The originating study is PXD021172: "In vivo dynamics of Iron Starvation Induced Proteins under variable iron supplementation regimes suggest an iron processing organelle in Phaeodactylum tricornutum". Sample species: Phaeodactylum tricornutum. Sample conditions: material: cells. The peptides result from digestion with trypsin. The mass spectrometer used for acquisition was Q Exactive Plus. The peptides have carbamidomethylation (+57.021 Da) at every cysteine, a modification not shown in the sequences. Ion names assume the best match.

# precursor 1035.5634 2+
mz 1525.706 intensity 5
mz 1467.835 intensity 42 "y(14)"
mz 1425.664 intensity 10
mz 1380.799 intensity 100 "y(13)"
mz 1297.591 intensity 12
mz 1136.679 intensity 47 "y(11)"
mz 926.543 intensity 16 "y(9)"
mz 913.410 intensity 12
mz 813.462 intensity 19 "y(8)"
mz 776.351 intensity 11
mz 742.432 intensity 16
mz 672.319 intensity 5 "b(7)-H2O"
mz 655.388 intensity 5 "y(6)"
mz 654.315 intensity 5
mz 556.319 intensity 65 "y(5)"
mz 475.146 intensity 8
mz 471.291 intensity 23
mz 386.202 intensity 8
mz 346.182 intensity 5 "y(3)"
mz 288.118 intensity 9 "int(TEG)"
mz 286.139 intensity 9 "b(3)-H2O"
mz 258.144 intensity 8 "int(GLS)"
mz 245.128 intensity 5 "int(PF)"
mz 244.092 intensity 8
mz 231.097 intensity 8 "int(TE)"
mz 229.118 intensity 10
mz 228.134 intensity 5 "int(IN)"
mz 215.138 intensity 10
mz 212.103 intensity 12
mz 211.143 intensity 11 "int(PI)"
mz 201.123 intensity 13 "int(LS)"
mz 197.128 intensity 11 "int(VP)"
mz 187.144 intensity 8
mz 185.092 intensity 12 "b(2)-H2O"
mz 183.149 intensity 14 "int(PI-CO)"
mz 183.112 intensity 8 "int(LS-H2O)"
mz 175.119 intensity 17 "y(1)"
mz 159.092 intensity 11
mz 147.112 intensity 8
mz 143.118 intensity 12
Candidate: TTTEGLSPFPILASVPINGR - 99%
Molecular formula: C93H152N24O29
Calculated mass: 2069.1157 Da
Mass error: -1.7 ppm
Share of listed intensity explained: 70%
Bonds covered: 9 of 19
Source protein: Damage-specific DNA binding protein 1 (DDB1, B7G6V5)
Location: 53-72
Observed mass: 2069.112 Da
Order not fixed by the main ion series: T1-L6, P8-F9, P10-I11, A13-S14, P16-I17, N18-G19